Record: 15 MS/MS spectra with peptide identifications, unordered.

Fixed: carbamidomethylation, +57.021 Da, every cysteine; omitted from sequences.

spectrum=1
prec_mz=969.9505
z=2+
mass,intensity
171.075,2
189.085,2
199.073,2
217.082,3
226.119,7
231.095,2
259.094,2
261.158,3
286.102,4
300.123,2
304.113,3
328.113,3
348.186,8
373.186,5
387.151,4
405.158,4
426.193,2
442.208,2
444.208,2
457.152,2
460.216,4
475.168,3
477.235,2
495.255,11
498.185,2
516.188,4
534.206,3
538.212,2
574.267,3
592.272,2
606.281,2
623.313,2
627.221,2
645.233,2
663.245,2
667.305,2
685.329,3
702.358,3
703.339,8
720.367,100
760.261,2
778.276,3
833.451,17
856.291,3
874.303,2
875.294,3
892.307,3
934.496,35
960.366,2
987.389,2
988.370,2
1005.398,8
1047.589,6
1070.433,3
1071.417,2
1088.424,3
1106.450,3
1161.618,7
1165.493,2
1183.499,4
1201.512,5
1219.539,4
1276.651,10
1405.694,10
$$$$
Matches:
#1 STDTEEDNITLPQFSNK | 0.99
Peaks accounted for:
ion	m/z
y6	720.37
y8	934.50
y7	833.45
y4	495.26
y12	1405.69
y11	1276.65
b9	1005.40
y12^2	703.34
y3	348.19
y10	1161.62
PQ internal	226.12
y9	1047.59
PQF internal	373.19
b11-H2O	1201.51
PQFS internal	460.22
b11	1219.54
b4	405.16
b4-H2O	387.15
b3-H2O	286.10
b5-H2O	516.19
b7	778.28
b8	892.31
y6-H2O	702.36
y2	261.16
b10-H2O	1088.42
b8-NH3	875.29
b10	1106.45
TD internal	217.08
b5	534.21
DTEE internal	475.17
b3	304.11
b7-H2O	760.26
y5-NH3	606.28
b6	663.25
b9-H2O	987.39
b9-NH3	988.37
TD-H2O internal	199.07
y5	623.31
b2-H2O	171.08
b6-H2O	645.23
b2	189.09
TE internal	231.10
DNIT internal	444.21
b8-H2O	874.30
EE internal	259.09

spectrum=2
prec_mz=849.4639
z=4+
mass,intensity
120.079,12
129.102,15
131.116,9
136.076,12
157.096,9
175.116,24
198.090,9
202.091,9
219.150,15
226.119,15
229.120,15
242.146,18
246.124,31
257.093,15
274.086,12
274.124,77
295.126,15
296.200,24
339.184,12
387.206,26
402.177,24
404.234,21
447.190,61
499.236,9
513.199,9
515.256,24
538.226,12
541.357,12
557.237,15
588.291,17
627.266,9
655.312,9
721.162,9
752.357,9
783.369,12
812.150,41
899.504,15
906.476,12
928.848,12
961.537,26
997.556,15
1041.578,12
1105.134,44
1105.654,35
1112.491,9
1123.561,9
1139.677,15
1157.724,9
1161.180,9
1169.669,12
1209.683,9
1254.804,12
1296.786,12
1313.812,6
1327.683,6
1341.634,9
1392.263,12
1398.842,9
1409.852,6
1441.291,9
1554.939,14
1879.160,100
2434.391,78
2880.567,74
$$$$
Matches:
#1 ICLQPSFDPQGGTDPVKGAIGVVLLQYPIRR | 0.90
Peaks accounted for:
ion	m/z
y17	1879.16
y23	2434.39
b2	274.12
y27	2880.57
PSFD internal	447.19
y21^2	1105.13
y23^3	812.15
a2	246.12
b3	387.21
CLQ internal	402.18
y1	175.12
b4	515.26
GV-CO internal	129.10
QP internal	226.12
y25^3	899.50
y14	1554.94
immonium F	120.08
immonium Y	136.08
y4	541.36
y11-NH3	1296.79
y26^2	1392.26
GV internal	157.10
CLQP internal	499.24
y9	1157.72
y11	1313.81
y12-NH3	1409.85

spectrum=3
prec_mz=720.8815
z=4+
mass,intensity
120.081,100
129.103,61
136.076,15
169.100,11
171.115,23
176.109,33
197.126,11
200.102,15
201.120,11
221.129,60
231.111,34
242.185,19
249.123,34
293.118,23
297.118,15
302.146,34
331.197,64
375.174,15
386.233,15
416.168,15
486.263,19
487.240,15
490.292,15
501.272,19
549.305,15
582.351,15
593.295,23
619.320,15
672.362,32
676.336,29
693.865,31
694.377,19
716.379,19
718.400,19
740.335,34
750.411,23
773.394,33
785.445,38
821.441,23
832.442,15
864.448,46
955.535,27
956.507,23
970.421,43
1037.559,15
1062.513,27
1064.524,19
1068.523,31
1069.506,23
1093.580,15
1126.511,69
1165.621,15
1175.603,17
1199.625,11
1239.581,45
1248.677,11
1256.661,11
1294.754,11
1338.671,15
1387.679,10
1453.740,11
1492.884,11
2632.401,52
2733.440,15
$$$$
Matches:
#1 FTAVAQTDLKEPLKVLGVTEM(ox)FDPSK | 0.90
Peaks accounted for:
ion	m/z
immonium F	120.08
y10	1126.51
y3	331.20
y1-H2O	129.10
a2	221.13
y24	2632.40
y11	1239.58
y8	970.42
b2-H2O	231.11
y6	740.34
b3-H2O	302.15
b2	249.12
y6-CH4SO	676.34
y10-CH4SO	1062.51
y9	1069.51
y5	593.30
y22^3	821.44
AV internal	171.12
p-H2O^4	716.38
LK internal	242.19
y11-CH4SO	1175.60
AQ internal	200.10
y12	1338.67
y25	2733.44

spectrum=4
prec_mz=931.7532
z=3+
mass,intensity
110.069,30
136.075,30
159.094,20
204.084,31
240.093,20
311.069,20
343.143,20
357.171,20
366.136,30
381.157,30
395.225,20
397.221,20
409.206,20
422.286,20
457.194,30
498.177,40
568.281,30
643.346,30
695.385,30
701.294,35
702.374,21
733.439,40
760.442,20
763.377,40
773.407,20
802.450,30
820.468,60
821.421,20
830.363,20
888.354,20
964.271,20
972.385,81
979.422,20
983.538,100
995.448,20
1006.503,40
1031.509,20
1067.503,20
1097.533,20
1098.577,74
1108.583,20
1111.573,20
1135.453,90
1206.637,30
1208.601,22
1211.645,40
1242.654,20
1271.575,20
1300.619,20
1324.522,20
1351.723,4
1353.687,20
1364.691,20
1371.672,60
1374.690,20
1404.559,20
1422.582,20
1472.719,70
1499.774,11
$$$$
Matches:
#1 HCAEPFTEYWTCIDYSGLQLFR | 0.90
Peaks accounted for:
ion	m/z
y8	983.54
b9	1135.45
b8	972.39
y12	1472.72
y7	820.47
y11	1371.67
b4	498.18
y6	733.44
y10	1211.65
immonium H	110.07
immonium Y	136.08
y7-H2O	802.45
immonium W	159.09
b11-H2O	1404.56
b11	1422.58

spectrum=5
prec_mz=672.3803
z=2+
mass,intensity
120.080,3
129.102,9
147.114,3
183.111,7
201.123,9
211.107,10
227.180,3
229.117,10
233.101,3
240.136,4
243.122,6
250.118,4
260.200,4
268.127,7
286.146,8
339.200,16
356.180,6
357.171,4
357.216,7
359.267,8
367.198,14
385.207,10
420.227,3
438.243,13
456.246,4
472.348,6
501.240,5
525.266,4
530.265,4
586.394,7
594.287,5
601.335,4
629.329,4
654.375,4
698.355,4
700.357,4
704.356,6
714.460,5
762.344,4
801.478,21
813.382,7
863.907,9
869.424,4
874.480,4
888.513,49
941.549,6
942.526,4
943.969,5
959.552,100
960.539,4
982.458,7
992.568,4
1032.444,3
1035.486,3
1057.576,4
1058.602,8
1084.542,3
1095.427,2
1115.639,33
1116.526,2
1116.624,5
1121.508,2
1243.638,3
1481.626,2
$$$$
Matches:
#1 EVGVASSQNLVLK | 0.99
Peaks accounted for:
ion	m/z
y9	959.55
y8	888.51
y11	1115.64
y7	801.48
b4-H2O	367.20
b5-H2O	438.24
b2	229.12
b4	385.21
b2-H2O	211.11
y1-H2O	129.10
a2	201.12
y3	359.27
y10	1058.60
y5	586.39
b3-H2O	268.13
y4	472.35
y9-H2O	941.55
y6	714.46
b5	456.25
y2	260.20
b6-H2O	525.27
y9-NH3	942.53
y1	147.11
b11	1084.54

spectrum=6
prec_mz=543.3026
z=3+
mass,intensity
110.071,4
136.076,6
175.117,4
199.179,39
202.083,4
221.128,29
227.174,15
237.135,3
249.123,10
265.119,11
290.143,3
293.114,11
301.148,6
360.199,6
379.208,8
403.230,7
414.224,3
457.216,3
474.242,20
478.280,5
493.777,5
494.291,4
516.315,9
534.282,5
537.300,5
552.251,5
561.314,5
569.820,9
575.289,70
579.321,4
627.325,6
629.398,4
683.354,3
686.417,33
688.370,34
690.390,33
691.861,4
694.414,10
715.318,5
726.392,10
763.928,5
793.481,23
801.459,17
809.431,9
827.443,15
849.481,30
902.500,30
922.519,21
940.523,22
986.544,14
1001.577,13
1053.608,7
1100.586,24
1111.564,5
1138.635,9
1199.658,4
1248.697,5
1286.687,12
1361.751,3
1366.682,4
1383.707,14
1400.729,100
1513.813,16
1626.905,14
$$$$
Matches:
#1 TFLQHVTLITNQGR | 0.99
Peaks accounted for:
ion	m/z
y5	575.29
LI-CO internal	199.18
y6	688.37
y12^2	690.39
y8	902.50
a2	221.13
b8	940.52
b8-H2O	922.52
y4	474.24
y7	801.46
b7	827.44
LI internal	227.17
y9	1001.58
b2	249.12
b6	726.39
b7-H2O	809.43
y10	1138.64
y10^2	569.82
LQH internal	379.21
b9	1053.61
y3	360.20
b5	627.33
y13^2	763.93
LQHV internal	478.28
p-H2O^3	537.30
y1	175.12
immonium H	110.07
y12-H2O	1361.75
b7^2	414.22
HV internal	237.14
y4-NH3	457.22

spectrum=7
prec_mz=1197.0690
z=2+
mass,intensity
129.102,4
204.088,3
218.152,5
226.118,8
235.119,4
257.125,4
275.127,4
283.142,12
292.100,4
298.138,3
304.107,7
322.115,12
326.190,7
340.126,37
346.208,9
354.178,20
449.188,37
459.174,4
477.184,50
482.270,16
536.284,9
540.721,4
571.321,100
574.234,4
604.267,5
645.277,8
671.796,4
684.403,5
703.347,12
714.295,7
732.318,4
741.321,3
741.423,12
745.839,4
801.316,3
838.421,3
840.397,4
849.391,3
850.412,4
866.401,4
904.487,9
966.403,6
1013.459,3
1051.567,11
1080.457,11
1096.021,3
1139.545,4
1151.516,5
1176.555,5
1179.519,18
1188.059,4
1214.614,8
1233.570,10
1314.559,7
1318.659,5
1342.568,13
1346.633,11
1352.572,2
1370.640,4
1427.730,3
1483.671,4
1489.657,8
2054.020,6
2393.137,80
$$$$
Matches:
#1 DSHHPASSFNVYFYGIPQGAKA | 0.99
Peaks accounted for:
ion	m/z
y6	571.32
p	2393.14
b4	477.18
b3	340.13
a4	449.19
PQGA internal	354.18
b11	1179.52
PQGAK internal	482.27
b12	1342.57
PQG internal	283.14
y8	741.42
b3-H2O	322.12
b10	1080.46
y10	1051.57
y4	346.21
y9	904.49
PQ internal	226.12
b6	645.28
y11	1214.61
b13	1489.66
b7-H2O	714.30
b9	966.40
y19	2054.02
a11	1151.52
y7	684.40
y2	218.15
b4-H2O	459.17
b12^2	671.80
p-H2O^2	1188.06
QGA internal	257.13
HP internal	235.12
HH internal	275.13
b5	574.23
b7	732.32
y21^2	1139.55
b8-H2O	801.32
y20^2	1096.02
y13	1427.73

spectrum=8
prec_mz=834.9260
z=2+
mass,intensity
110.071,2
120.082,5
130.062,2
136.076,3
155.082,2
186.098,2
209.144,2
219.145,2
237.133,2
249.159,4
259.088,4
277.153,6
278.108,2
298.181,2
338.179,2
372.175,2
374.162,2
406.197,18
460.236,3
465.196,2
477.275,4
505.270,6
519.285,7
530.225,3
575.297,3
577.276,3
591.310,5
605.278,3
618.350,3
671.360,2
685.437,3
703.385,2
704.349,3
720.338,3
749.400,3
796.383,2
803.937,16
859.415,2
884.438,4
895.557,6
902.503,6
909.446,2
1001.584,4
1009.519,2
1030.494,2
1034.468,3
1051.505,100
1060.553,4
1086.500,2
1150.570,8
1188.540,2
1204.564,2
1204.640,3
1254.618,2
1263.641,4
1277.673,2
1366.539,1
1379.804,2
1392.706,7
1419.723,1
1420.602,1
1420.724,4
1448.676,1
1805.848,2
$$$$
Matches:
#1 IYELVPSFESLSER | 0.90
Peaks accounted for:
ion	m/z
y9	1051.51
b3	406.20
y10	1150.57
y12	1392.71
b4	519.29
b2	277.15
y5	591.31
immonium F	120.08
a2	249.16
b9-H2O	1060.55
y11	1263.64
immonium Y	136.08
b5	618.35
y6	720.34
y9-NH3	1034.47
y3-NH3	374.16

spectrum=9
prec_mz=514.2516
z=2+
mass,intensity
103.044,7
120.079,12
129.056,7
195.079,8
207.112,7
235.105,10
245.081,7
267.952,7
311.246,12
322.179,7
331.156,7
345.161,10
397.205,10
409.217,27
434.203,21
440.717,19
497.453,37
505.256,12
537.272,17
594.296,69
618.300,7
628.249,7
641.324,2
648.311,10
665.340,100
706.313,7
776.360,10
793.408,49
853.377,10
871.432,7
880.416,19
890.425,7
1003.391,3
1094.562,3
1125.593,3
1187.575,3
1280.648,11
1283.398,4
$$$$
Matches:
#1 FSQAGQSFR | 0.99
Peaks accounted for:
ion	m/z
y6	665.34
y5	594.30
y7	793.41
y3	409.22
b4	434.20
y8^2	440.72
y8	880.42
y4	537.27
p-H2O^2	505.26
immonium F	120.08
b2	235.11
b3-H2O	345.16
y7^2	397.21
y7-NH3	776.36
b8	853.38
y6-NH3	648.31
a2	207.11
b7	706.31

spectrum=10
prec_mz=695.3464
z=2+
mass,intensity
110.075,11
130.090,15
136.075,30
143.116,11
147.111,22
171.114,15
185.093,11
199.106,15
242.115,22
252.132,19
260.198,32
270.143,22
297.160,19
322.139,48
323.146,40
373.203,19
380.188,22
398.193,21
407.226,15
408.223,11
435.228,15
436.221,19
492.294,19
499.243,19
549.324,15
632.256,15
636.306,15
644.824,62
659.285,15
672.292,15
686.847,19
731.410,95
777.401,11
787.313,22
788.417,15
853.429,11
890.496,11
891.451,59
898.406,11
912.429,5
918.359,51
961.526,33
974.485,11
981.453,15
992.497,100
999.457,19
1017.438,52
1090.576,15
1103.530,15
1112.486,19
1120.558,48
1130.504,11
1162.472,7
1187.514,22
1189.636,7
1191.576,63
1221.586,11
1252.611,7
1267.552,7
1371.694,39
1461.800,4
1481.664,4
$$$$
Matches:
#1 TPAQTCPAATMIK | 0.99
Peaks accounted for:
ion	m/z
y9	992.50
y7	731.41
y11	1191.58
y12^2	644.82
y8	891.45
y10	1120.56
y2	260.20
y1	147.11
b4-H2O	380.19
b3	270.14
b3-H2O	252.13
b5	499.24
y4	492.29
b10	999.46
b11-H2O	1112.49
y12-NH3^2	636.31
a2	171.11
b2	199.11
b6	659.29
b10-H2O	981.45
y10-NH3	1103.53
b9	898.41
y9-H2O	974.49
b11	1130.50

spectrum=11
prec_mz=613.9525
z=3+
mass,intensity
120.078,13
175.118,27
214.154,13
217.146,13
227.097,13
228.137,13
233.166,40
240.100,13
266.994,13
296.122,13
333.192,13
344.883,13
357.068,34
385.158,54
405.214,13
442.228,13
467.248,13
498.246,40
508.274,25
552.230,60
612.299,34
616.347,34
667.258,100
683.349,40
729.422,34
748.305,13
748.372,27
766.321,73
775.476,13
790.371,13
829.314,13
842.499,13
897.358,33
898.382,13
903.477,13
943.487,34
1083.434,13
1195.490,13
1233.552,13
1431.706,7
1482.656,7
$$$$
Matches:
#1 FIPESALNAMVDMMDR | 0.90
Peaks accounted for:
ion	m/z
y5	667.26
y6	766.32
y4	552.23
a2	233.17
PESALN internal	612.30
b9	943.49
y7	897.36
y1	175.12
y6-H2O	748.31
y13	1482.66

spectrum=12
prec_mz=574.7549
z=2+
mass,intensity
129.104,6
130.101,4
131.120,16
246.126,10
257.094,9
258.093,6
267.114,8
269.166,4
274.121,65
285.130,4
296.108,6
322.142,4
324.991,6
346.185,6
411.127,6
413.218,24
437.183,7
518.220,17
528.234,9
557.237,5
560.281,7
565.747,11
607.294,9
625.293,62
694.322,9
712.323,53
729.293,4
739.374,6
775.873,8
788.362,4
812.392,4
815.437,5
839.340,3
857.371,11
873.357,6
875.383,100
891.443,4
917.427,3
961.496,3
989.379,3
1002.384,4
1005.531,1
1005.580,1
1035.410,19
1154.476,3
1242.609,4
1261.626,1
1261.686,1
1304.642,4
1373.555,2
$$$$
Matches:
#1 LCYSPDHEK | 0.99
Peaks accounted for:
ion	m/z
y7	875.38
b2	274.12
y5	625.29
y6	712.32
y3	413.22
y8	1035.41
y8^2	518.22
p-H2O^2	565.75
y7-H2O	857.37
a2	246.13
y4	528.23
y6-H2O	694.32
y5-H2O	607.29
b3	437.18
b7	873.36
b8	1002.38

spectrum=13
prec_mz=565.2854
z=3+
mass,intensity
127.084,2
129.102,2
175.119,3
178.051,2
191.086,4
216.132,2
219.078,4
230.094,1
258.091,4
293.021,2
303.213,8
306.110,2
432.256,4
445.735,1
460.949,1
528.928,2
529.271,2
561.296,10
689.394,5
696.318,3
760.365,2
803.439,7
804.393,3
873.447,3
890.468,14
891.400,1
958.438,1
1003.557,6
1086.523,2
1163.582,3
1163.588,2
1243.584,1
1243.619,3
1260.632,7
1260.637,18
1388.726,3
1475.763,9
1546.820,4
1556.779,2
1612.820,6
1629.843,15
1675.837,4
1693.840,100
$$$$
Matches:
#1 M(ox)ASKPCISNKEEKR | 0.99
Peaks accounted for:
ion	m/z
p	1693.84
y10	1260.64
y7	890.47
y4	561.30
y12	1475.76
y2	303.21
y6	803.44
y8	1003.56
y5	689.39
y13	1546.82
b2	219.08
PC internal	258.09
y3	432.26
a2	191.09
y7-NH3	873.45
y10-NH3	1243.62
y11	1388.73
y9	1163.58
y1	175.12
b12^2	696.32
SK internal	216.13
b13^2	760.37
b3	306.11
b8	891.40
PC-CO internal	230.09
y7^2	445.74

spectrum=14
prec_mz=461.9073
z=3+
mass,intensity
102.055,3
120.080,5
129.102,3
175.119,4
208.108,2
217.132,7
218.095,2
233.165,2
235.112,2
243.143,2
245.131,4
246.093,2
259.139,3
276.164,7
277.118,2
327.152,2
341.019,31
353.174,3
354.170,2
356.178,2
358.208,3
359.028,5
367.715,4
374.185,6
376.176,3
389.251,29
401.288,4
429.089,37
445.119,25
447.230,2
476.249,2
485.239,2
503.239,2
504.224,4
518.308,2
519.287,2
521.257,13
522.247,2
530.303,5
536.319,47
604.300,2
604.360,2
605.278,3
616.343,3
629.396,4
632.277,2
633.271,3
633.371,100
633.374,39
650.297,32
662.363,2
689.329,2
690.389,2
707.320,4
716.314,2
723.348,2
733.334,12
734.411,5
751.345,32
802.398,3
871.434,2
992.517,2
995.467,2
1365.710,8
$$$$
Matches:
#1 KNMFETPFLTR | 0.99
Peaks accounted for:
ion	m/z
y5	633.37
y4	536.32
b5	650.30
b6	751.35
y3	389.25
b4	521.26
b6-H2O	733.33
PF-CO internal	217.13
y2	276.16
b3	374.19
immonium F	120.08
y6	734.41
PF internal	245.13
b4-NH3	504.22
y1	175.12
y6^2	367.72
b6^2	376.18
y2-NH3	259.14
y5-NH3	616.34
immonium E	102.06
b5-NH3	633.27
a6	723.35
b3-H2O	356.18
y4-NH3	519.29
FE internal	277.12
b4-H2O	503.24
y4-H2O	518.31
b8	995.47
y8-H2O	992.52
b2	243.14

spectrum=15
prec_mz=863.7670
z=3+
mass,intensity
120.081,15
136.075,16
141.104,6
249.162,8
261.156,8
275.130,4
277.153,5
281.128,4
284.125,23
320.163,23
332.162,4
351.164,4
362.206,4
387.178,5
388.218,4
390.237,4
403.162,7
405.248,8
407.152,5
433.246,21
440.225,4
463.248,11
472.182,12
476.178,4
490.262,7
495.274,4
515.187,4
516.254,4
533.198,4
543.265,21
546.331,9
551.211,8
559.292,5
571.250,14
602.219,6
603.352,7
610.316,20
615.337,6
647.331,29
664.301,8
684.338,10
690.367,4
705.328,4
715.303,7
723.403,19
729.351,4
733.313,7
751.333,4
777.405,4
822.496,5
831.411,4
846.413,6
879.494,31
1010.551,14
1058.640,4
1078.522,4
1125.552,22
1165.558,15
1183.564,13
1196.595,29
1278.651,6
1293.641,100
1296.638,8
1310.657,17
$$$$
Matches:
#1 GVYIIGSSGFDSIPADMGVIFTTNK | 0.99
Peaks accounted for:
ion	m/z
y12	1293.64
y8	879.49
y11	1196.60
y12^2	647.33
b3	320.16
PAD internal	284.13
y10	1125.55
b4	433.25
y5	610.32
y6	723.40
immonium Y	136.08
b12-H2O	1165.56
immonium F	120.08
y9	1010.55
b12	1183.56
y4	463.25
b5	546.33
b13	1296.64
a4	405.25
y2	261.16
YI-CO internal	249.16
b6	603.35
DMGV internal	403.16
b13-H2O	1278.65
YI internal	277.15
y3	362.21
YII internal	390.24
b8	777.41
b11-H2O	1078.52

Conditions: Organism of origin: Sus scrofa domesticus. The study compares the proteome of fresh and frozen-thawed boar spermatozoa taken from the cauda epididymis and from the ejaculate of the same boars, which differ in how well they survive freezing. Four sperm sources (fresh and frozen-thawed, epididymal and ejaculated) were quantified by SWATH with three technical replicates each. Sperm pellets extracted in urea/thiourea/CHAPS buffer, cleaned by 1D SDS-PAGE, in-gel trypsin digestion; nanoLC C18 180 min gradient on TripleTOF 5600, data-dependent acquisition for the spectral library and SWATH for quantification. The sample was digested using trypsin. Mass spectrometer used: TripleTOF 5600.